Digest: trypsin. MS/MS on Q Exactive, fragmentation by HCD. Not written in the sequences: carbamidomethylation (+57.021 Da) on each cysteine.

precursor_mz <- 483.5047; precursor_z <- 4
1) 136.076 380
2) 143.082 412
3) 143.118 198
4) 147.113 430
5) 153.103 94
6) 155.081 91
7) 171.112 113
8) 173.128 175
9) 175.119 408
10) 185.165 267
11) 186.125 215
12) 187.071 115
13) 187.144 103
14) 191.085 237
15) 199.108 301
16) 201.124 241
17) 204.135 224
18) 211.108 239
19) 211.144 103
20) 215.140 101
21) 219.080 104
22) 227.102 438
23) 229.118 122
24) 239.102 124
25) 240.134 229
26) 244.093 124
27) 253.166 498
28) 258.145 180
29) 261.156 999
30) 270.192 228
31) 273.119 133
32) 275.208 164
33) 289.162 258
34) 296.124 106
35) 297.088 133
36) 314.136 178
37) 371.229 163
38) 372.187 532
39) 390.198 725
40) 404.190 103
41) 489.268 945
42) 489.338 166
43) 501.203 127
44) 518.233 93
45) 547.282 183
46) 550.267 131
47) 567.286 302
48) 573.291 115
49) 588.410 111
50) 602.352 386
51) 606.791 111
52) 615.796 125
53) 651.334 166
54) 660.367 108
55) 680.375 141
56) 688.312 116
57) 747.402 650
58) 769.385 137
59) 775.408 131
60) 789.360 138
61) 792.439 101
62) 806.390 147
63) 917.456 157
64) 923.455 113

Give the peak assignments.
  147.113 y1
  204.135 y2
  261.156 y3
  390.198 y4
  489.268 y5
  602.352 y6
  258.145 b2
  371.229 b3
  573.291 b5
  688.312 b6
  789.360 b7
  917.456 b8
  615.796 b11²⁺
  186.125 y2-H2O
  372.187 y4-H2O
  240.134 b2-H2O
  606.791 b11-H2O²⁺
  244.093 internal EGG
  296.124 internal PES-H2O
  314.136 internal PES

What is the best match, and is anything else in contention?
KELSDDTKPESVIVEGGK
How sure: 99%

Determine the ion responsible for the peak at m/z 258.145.
The peak at m/z 258.145 is b2: the first 2 residues (KE), charge 1+.

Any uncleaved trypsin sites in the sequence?
No cut occurred after K1, so the count is 1.

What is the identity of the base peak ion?
The annotation at m/z 261.156 is y3, which stands for the last 3 residues (GGK), charge 1+.

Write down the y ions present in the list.
y1, y2, y3, y4, y5 and y6.